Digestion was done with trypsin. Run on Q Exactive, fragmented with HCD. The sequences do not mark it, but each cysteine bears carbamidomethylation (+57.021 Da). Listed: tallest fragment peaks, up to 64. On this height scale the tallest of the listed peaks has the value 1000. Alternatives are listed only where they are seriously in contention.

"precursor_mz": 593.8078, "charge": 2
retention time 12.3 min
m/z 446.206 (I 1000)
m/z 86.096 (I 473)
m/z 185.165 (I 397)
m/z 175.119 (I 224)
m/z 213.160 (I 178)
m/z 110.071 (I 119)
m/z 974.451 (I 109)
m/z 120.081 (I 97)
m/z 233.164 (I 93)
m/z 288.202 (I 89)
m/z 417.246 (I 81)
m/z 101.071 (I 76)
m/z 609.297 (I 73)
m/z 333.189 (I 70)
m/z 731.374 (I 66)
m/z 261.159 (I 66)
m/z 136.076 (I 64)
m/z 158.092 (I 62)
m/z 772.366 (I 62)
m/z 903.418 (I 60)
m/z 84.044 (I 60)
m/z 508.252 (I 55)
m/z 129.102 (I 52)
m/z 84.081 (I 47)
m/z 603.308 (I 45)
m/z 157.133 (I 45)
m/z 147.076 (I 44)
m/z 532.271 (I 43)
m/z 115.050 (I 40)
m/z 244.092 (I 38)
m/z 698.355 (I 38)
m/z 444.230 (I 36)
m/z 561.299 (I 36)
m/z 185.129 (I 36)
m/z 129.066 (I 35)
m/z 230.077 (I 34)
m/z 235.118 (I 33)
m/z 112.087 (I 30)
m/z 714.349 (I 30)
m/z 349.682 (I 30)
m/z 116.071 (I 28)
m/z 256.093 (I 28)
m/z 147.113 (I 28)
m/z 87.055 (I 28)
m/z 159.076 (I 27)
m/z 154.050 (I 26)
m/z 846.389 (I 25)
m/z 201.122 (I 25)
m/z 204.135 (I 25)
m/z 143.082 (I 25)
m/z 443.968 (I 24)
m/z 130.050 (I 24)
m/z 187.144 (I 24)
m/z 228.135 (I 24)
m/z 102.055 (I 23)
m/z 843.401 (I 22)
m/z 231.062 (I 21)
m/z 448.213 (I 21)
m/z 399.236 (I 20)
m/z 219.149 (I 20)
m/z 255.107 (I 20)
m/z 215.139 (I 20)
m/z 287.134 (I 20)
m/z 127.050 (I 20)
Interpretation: VLAGDQADELR, confident
Calculated mass: 1185.5990 Da
Mass error: +1.8 ppm
Matched intensity: 43%
Neutral mass: 1185.601 Da
Residues the ladder does not order: V1-L2
Interpreted peaks: 175.119 (y1); 288.202 (y2); 417.246 (y3); 532.271 (y4); 603.308 (y5); 731.374 (y6); 846.389 (y7); 903.418 (y8); 974.451 (y9); 213.160 (b2); 158.092 (y1-NH3); 399.236 (y3-H2O); 185.165 (a2); 244.092 (int(AGD)); 84.044 (imm. E-H2O); 86.096 (imm. L/I); 101.071 (imm. Q); 102.055 (imm. E); 112.087 (imm. R-NH3)